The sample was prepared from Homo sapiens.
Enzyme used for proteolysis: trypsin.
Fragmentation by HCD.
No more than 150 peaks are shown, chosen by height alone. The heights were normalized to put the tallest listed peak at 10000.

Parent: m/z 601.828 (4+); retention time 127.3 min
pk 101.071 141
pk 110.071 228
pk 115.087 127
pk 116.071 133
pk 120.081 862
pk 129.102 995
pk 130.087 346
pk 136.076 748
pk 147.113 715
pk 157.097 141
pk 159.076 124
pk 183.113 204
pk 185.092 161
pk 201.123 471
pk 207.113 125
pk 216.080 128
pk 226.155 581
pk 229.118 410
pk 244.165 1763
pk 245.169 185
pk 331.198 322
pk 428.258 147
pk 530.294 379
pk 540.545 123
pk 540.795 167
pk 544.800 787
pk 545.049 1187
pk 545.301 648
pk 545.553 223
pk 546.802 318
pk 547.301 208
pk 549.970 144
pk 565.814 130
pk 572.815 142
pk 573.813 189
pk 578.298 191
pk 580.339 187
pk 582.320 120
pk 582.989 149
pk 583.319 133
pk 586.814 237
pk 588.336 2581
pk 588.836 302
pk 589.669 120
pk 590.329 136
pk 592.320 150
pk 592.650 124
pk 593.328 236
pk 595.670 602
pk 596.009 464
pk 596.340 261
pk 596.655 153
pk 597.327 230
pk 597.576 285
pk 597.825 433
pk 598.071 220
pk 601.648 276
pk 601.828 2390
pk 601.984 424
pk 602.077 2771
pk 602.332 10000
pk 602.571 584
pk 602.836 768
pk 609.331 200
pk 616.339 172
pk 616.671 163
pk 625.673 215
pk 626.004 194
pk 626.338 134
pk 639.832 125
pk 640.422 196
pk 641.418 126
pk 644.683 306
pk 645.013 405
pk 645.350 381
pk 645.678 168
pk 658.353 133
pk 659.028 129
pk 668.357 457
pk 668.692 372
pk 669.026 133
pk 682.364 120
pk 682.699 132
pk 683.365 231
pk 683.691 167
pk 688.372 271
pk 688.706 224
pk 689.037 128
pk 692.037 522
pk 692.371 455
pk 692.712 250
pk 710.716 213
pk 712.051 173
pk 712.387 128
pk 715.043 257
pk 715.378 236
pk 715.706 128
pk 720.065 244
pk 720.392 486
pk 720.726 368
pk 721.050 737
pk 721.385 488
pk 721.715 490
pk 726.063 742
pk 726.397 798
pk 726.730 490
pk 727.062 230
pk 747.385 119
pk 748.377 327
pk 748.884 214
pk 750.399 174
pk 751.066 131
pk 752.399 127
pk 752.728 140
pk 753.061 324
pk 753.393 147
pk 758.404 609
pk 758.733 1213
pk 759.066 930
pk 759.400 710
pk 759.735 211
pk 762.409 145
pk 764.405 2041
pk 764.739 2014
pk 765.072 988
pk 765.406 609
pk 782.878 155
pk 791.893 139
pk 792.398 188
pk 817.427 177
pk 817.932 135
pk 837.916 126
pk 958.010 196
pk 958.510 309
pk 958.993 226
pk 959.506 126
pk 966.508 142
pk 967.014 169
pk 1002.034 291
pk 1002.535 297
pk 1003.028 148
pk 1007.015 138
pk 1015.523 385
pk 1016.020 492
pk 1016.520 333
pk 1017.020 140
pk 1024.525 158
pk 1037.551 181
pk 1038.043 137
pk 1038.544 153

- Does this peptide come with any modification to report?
  Modifications to report: none.

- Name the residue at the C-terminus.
  The residue is lysine (K).

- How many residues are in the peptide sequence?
  Length: 20 residues.

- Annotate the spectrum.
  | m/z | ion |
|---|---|
| 147.113 | y1 |
| 244.165 | y2 |
| 331.198 | y3 |
| 530.294 | y6 |
| 658.353 | y7 |
| 595.670 | y15+++ |
| 688.372 | y17+++ |
| 726.063 | y18+++ |
| 544.800 | y18++++ |
| 764.405 | y19+++ |
| 229.118 | b2 |
| 817.427 | b12++ |
| 582.989 | b13+++ |
| 625.673 | b14+++ |
| 966.508 | b15++ |
| 644.683 | b15+++ |
| 1002.034 | b16++ |
| 668.357 | b16+++ |
| 1037.551 | b17++ |
| 692.037 | b17+++ |
| 721.050 | b18+++ |
| 129.102 | y1-H2O |
| 130.087 | y1-NH3 |
| 226.155 | y2-H2O |
| 157.097 | y3-H2O++ |
| 958.010 | b15-NH3++ |
| 201.123 | a2 |
| 597.327 | precursor-H2O++++ |
| 597.576 | precursor-NH3++++ |
| 601.828 | precursor++++ |
| 596.340 | internal-RRPW |
| 101.071 | imm. Q |
| 136.076 | imm. Y |
| 245.169 | y2 isotope |
| 545.049 | y18++++ isotope |
| 545.301 | y18++++ 2nd isotope |
| 545.553 | y18++++ 3rd isotope |
| 583.319 | b13+++ isotope |
| 596.009 | y15+++ isotope |
| 597.825 | precursor-NH3++++ isotope |
| 598.071 | precursor-NH3++++ 2nd isotope |
| 602.077 | precursor++++ isotope |
| 626.004 | b14+++ isotope |
| 626.338 | b14+++ 2nd isotope |
| 645.013 | b15+++ isotope |
| 645.350 | b15+++ 2nd isotope |
| 668.692 | b16+++ isotope |
| 669.026 | b16+++ 2nd isotope |
| 688.706 | y17+++ isotope |
| 689.037 | y17+++ 2nd isotope |
| 692.371 | b17+++ isotope |
| 721.385 | b18+++ isotope |
| 721.715 | b18+++ 2nd isotope |
| 726.397 | y18+++ isotope |
| 726.730 | y18+++ 2nd isotope |
| 727.062 | y18+++ 3rd isotope |
| 764.739 | y19+++ isotope |
| 765.072 | y19+++ 2nd isotope |
| 765.406 | y19+++ 3rd isotope |
| 817.932 | b12++ isotope |
| 958.510 | b15-NH3++ isotope |
| 967.014 | b15++ isotope |
| 1002.535 | b16++ isotope |
| 1003.028 | b16++ 2nd isotope |

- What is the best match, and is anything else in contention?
  1. IDLYDVRRRPWYIQGAASPK, probability 99%